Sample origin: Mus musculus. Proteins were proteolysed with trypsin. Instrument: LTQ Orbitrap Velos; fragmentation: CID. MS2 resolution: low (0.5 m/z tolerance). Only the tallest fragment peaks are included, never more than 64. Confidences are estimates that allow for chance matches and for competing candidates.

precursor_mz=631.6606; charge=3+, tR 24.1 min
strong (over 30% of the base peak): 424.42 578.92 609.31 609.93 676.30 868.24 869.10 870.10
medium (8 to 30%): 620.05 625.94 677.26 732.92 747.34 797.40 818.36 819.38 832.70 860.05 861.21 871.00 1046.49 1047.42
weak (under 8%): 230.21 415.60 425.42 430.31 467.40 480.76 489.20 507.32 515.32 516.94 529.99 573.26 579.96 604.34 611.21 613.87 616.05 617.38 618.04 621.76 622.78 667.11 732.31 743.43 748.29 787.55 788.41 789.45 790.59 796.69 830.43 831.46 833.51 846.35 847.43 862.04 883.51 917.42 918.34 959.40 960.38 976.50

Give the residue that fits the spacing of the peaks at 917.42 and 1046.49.
The two peaks differ by 129.07; this matches glutamate (E), residue mass 129.04.

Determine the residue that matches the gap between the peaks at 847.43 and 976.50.
A difference of 129.07 is observed; it matches glutamate (E), residue mass 129.04.

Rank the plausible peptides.
* [+229.1629]-AEMDAAVESC[+125.0477]K[+229.1629]R (99%)

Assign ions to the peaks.
y4 2+ 424.42 | b2 430.31 | y8 2+ 609.31 | precursor-H2O 3+ 625.94 | b4 676.30 | b4 isotope 677.26 | y10 2+ 732.31 | y3-NH3 743.43 | b5 747.34 | b6 818.36 | b6 isotope 819.38 | y4-NH3 830.43 | y4 847.43 | b11 2+ 860.05 | b7 917.42 | b7 isotope 918.34 | y5 976.50 | b8 1046.49 | b8 isotope 1047.42

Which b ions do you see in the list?
b2, b4, b5, b6, b7, b8 and b11.

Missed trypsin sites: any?
Total missed: 1 (after K11).